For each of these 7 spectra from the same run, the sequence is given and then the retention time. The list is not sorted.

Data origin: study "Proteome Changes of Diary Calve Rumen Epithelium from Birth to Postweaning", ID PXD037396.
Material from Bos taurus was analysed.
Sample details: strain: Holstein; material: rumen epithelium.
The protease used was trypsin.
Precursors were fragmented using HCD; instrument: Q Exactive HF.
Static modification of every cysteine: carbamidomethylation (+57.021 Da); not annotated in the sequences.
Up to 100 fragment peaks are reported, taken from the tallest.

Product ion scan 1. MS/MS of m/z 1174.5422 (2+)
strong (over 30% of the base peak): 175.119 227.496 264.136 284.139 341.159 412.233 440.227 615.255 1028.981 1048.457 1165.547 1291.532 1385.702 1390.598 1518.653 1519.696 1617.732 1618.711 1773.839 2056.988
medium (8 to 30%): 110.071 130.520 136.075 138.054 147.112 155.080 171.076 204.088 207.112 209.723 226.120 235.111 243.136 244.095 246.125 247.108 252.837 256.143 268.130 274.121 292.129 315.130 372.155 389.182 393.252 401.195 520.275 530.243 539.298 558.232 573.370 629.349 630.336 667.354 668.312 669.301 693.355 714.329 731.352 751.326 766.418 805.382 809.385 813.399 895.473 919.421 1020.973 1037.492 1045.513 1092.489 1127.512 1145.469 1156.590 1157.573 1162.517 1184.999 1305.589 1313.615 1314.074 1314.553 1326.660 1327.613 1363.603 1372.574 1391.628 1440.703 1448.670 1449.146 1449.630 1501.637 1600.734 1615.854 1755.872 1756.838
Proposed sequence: QYPWGVVQVENENHCDFVK, probability 0.99
Fragment matches: imm(H) at 110.071, imm(Y) at 136.075, y_1 at 147.112, internal-EN at 244.095, internal-PW-CO at 256.143, a_2 at 264.136, b_2-H2O at 274.121, internal-PW at 284.139, b_2 at 292.129, internal-PWG at 341.159, b_3-NH3 at 372.155, b_3 at 389.182, y_3 at 393.252, internal-PWGV at 440.227, internal-PWGVV at 539.298, b_4-NH3 at 558.232, b_5-NH3 at 615.255, internal-PWGVVQ at 667.354, y_5 at 668.312, b_6-NH3 at 714.329, b_6 at 731.352, y_12-NH3²⁺ at 751.326, y_6 at 805.382, y_13²⁺ at 809.385, b_7-NH3 at 813.399, y_7 at 919.421, y_17²⁺ at 1028.981, y_8 at 1048.457, b_18-H2O²⁺ at 1092.489, y_9-NH3 at 1145.469, y_9 at 1162.517, parent-H2O²⁺ at 1165.547, y_10 at 1291.532, y_11-H2O at 1372.574, y_11 at 1390.598, y_12-NH3 at 1501.637, y_12 at 1518.653, y_13-NH3 at 1600.734, y_13 at 1617.732, y_15 at 1773.839, y_17 at 2056.988
Recorded at 44.0 min

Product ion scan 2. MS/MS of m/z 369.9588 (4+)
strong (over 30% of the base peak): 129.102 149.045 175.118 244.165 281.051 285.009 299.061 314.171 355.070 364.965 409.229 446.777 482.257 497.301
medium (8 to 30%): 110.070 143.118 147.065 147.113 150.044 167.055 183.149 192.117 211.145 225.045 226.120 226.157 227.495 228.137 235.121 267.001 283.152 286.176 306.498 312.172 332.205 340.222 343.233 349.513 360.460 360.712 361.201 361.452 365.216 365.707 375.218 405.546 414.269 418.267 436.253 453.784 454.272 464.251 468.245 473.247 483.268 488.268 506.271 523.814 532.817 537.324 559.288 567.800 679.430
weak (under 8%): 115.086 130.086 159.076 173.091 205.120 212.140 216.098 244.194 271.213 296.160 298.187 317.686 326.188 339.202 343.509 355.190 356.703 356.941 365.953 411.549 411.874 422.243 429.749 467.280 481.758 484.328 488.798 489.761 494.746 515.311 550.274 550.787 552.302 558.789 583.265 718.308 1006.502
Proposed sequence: KVQEDKPHTAVPK, probability 0.99
Fragment matches: imm(H) at 110.070, y_1-H2O at 129.102, y_1-NH3 at 130.086, y_1 at 147.113, b_2-NH3 at 211.145, y_2-H2O at 226.157, y_2 at 244.165, y_6-H2O²⁺ at 317.686, b_3-NH3 at 339.202, y_3 at 343.233, b_9³⁺ at 355.190, parent-NH3⁴⁺ at 365.707, y_7²⁺ at 375.218, y_4 at 414.269, b_4-NH3 at 468.245, b_8-NH3²⁺ at 473.247, b_8²⁺ at 481.758, y_9-NH3²⁺ at 488.268, y_5-H2O at 497.301, y_5 at 515.311, y_10-H2O²⁺ at 552.302, b_10-H2O²⁺ at 558.789, b_10-NH3²⁺ at 559.288, b_10²⁺ at 567.800, b_5-NH3 at 583.265
Recorded at 7.3 min

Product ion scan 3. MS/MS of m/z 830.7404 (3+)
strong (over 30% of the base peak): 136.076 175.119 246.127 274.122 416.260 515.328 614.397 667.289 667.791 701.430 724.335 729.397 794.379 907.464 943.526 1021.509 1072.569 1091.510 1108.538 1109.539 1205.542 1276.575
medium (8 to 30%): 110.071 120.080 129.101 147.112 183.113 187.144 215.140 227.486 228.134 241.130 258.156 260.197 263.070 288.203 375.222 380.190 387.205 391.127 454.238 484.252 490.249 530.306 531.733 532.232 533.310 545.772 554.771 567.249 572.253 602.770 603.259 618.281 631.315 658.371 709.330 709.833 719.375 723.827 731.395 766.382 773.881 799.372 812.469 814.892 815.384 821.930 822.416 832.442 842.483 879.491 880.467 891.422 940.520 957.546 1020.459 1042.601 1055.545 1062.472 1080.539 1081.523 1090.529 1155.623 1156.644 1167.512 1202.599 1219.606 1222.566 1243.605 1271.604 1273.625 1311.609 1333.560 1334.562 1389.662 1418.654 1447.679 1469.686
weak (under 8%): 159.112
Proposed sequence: TRPEFYLNSYM[Oxidation]DQQSVVGAIR, probability 0.99
Fragment matches: imm(F) at 120.080, imm(Y) at 136.076, y_1 at 175.119, internal-LN at 228.134, b_2-NH3 at 241.130, b_2 at 258.156, internal-M[Oxidation]D at 263.070, y_2 at 288.203, internal-M[Oxidation]DQ at 391.127, y_4 at 416.260, b_7²⁺ at 454.238, b_4 at 484.252, y_5 at 515.328, b_9-H2O²⁺ at 545.772, b_9²⁺ at 554.771, y_6 at 614.397, b_5 at 631.315, y_7 at 701.430, a_6 at 766.382, b_6 at 794.379, y_8-NH3 at 812.469, b_7 at 907.464, y_9-NH3 at 940.520, y_9 at 957.546, b_8 at 1021.509, y_10-NH3 at 1055.545, y_10 at 1072.569, a_9 at 1080.539, b_9-H2O at 1090.529, b_9-NH3 at 1091.510, b_9 at 1108.538, b_9+i at 1109.539, y_11 at 1219.606, a_10 at 1243.605, b_10 at 1271.604
Recorded at 43.6 min

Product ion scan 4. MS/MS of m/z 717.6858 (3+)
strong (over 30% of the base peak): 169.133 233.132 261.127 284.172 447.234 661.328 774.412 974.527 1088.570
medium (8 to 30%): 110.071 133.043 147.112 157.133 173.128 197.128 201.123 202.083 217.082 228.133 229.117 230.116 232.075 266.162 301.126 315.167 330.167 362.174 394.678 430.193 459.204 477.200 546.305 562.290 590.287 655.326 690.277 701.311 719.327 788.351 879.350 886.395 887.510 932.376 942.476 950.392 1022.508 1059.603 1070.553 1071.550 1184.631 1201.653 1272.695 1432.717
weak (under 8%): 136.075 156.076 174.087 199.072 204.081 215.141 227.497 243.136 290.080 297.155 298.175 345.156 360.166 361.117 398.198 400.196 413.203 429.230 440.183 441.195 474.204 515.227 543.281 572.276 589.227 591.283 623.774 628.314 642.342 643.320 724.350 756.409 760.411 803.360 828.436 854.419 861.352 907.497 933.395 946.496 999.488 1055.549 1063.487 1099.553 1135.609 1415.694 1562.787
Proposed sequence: M[Oxidation]LTDLECAINSLIDVYHK, probability 0.99
Fragment matches: imm(H) at 110.071, imm(C(cam)) at 133.043, imm(Y) at 136.075, y_1 at 147.112, internal-SL-CO at 173.128, internal-NS-CO at 174.087, b_2-CH4SO at 197.128, internal-TD-H2O at 199.072, internal-SL at 201.123, internal-NS at 202.083, internal-CA-CO at 204.081, internal-TD at 217.082, internal-IN at 228.133, internal-DL at 229.117, internal-CA at 232.075, a_2 at 233.132, b_2 at 261.127, y_2-H2O at 266.162, y_2 at 284.172, internal-EC at 290.080, internal-INS-H2O at 297.155, b_3-CH4SO at 298.175, internal-YH at 301.126, internal-INS at 315.167, internal-LTD at 330.167, internal-CAI at 345.156, internal-ECA at 361.117, b_3 at 362.174, internal-VYH at 400.196, b_4-CH4SO at 413.203, internal-SLID at 429.230, y_3 at 447.234, internal-TDLE at 459.204, internal-LECA at 474.204, b_4 at 477.200, internal-DVYH at 515.227, y_4 at 546.305, a_5 at 562.290, b_5-H2O at 572.276, b_5 at 590.287, y_5-H2O at 643.320, b_6-CH4SO at 655.326, y_5 at 661.328, b_6-H2O at 701.311, b_6 at 719.327, y_6-H2O at 756.409, y_6 at 774.412, b_7-H2O at 861.352, b_7 at 879.350, b_8-CH4SO at 886.395, b_8-H2O at 932.376, b_8 at 950.392, y_8 at 974.527, b_9 at 1063.487, y_9-H2O at 1070.553, y_9-NH3 at 1071.550, y_9 at 1088.570, y_10-NH3 at 1184.631, y_10 at 1201.653, y_11 at 1272.695, y_12-NH3 at 1415.694, y_12 at 1432.717
Recorded at 54.7 min

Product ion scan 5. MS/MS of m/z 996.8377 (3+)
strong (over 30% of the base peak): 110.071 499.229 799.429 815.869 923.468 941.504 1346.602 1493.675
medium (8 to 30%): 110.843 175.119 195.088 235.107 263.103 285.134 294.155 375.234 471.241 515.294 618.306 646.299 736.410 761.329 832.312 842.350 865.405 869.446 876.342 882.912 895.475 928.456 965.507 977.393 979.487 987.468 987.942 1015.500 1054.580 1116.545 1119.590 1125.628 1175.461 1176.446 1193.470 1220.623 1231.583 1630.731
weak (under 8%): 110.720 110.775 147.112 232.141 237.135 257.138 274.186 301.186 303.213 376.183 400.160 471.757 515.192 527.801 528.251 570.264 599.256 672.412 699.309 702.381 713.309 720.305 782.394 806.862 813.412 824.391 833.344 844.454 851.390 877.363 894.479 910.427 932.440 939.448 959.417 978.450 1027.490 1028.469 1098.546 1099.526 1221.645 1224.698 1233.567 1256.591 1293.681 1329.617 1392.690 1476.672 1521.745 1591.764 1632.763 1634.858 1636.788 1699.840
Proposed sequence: DAQGRPQAVPVTGDENEVAIPSLEPDRK, probability 0.99
Fragment matches: y_1 at 147.112, y_2 at 303.213, y_4 at 515.294, y_9²⁺ at 527.801, b_5 at 528.251, b_8 at 824.391, y_7 at 844.454, b_17²⁺ at 882.912, a_9 at 895.475, b_9 at 923.468, b_18²⁺ at 932.440, y_8 at 941.504, b_20-H2O²⁺ at 1015.500, y_9 at 1054.580, b_22²⁺ at 1116.545, b_11 at 1119.590, y_10 at 1125.628, b_12 at 1220.623, y_11 at 1224.698, b_14 at 1392.690, b_15 at 1521.745
Probable second peptide in the scan: DFVHFDDTSEPPTETVR (2+, m/z 996.45): y_1 at 175.119, b_2 at 263.103, y_2 at 274.186, y_3 at 375.234, b_4 at 499.229, b_5 at 646.299, y_6 at 702.381, b_6 at 761.329, y_7 at 799.429, b_8 at 977.393, b_10 at 1193.470, y_11 at 1231.583, y_12 at 1346.602, y_13 at 1493.675, y_14 at 1630.731
Recorded at 37.0 min

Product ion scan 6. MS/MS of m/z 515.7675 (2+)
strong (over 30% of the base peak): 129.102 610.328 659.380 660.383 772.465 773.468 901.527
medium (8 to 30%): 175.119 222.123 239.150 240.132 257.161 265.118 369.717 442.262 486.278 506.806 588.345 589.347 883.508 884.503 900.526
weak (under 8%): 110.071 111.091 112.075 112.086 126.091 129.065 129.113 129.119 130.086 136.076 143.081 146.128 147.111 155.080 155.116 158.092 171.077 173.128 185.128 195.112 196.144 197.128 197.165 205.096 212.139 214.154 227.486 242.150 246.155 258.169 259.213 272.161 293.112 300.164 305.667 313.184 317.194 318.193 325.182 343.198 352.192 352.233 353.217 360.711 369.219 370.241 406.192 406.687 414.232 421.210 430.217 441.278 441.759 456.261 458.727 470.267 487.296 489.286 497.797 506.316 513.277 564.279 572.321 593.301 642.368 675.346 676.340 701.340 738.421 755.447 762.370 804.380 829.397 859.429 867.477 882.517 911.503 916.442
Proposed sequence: YEKPGSPPR, probability 0.99
Fragment matches: imm(R-NH3) at 112.086, imm(R) at 129.113, imm(Y) at 136.076, y_1-NH3 at 158.092, y_1 at 175.119, a_2 at 265.118, b_2 at 293.112, y_6²⁺ at 305.667, y_3-NH3 at 352.192, y_7-H2O²⁺ at 360.711, y_3 at 369.219, y_7²⁺ at 369.717, b_3 at 421.210, y_4 at 456.261, y_5 at 513.277, y_6-NH3 at 593.301, y_6 at 610.328, y_7 at 738.421, y_8 at 867.477
Recorded at 8.1 min

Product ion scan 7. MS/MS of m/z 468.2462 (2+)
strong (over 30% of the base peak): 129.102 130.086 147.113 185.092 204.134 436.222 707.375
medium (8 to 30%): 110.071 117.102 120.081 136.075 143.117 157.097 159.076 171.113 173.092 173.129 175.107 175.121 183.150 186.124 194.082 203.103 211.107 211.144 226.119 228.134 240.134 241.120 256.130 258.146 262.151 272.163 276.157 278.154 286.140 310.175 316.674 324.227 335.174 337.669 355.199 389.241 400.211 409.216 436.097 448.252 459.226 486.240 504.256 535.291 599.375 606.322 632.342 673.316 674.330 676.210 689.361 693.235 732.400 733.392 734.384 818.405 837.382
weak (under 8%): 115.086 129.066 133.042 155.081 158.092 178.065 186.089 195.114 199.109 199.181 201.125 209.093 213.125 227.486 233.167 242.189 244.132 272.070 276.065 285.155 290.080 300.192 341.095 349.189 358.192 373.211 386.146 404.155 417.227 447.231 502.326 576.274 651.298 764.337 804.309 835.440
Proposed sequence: TTTPSAVMK, probability 0.99
Fragment matches: y_1-H2O at 129.102, y_1-NH3 at 130.086, y_1 at 147.113, a_2 at 175.107, b_2-H2O at 185.092, b_2 at 203.103, internal-SAV-H2O at 240.134, internal-PSA at 256.130, internal-SAV at 258.146, a_3 at 276.157, y_2 at 278.154, b_3-H2O at 286.140, y_6²⁺ at 316.674, internal-PSAV at 355.199, y_7-H2O²⁺ at 358.192, internal-PSAVM at 486.240, y_5 at 535.291, y_6 at 632.342, y_7 at 733.392
Recorded at 12.9 min